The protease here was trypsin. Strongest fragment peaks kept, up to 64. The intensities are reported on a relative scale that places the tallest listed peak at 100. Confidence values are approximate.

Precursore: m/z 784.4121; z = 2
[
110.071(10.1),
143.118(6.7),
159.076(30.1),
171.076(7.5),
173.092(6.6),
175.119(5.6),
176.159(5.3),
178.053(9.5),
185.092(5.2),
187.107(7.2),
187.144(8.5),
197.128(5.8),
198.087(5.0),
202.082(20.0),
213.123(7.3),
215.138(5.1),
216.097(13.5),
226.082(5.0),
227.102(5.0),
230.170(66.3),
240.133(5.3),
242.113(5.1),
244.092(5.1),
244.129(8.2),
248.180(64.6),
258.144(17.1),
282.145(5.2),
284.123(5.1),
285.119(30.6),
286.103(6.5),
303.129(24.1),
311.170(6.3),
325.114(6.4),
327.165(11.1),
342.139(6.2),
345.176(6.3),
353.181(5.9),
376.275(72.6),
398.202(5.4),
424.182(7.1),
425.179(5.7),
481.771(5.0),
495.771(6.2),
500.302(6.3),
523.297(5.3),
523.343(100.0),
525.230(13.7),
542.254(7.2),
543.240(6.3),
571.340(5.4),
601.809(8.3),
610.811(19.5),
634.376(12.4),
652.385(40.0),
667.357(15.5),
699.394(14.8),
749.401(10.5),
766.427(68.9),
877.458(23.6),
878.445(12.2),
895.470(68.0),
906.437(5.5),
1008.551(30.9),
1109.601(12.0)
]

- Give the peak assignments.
  y1 +K[TMT6plex] 376.275; y2 +F 523.343; y3 +E 652.385; y4 +N 766.427; y5 +E 895.470; y6 +L 1008.551; y7 +T 1109.601; b2 +TG 159.076; b3 +V 258.144; b4 +S 345.176; y3-H2O 634.376; y4-NH3 749.401; y5-H2O 877.458; y5-NH3 878.445; y6-H2O++ 495.771; b3-H2O 240.133; b4-H2O 327.165; b6-H2O 542.254; b6-NH3 543.240; int(VS) 187.107; int(TL-CO) 187.144; int(TL-H2O) 197.128; int(NT-H2O) 198.087; int(SN) 202.082; int(TL) 215.138; int(NT) 216.097; int(EN-H2O) 226.082; int(EN) 244.092; int(GVS) 244.129; int(SNT-H2O) 285.119; int(SNT) 303.129; whole tag 230.170

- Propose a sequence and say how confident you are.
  {"TGVSNTLENEFK[TMT6plex]": "confident"}

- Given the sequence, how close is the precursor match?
  Referenced to the computed m/z of 784.4119, the error is +0.3 ppm.

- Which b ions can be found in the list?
  b2, b3 and b4.

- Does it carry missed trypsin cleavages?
  Missed cleavages: none.

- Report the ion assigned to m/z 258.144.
  m/z 258.144: b3, the first 3 residues (TGV), charge 1+.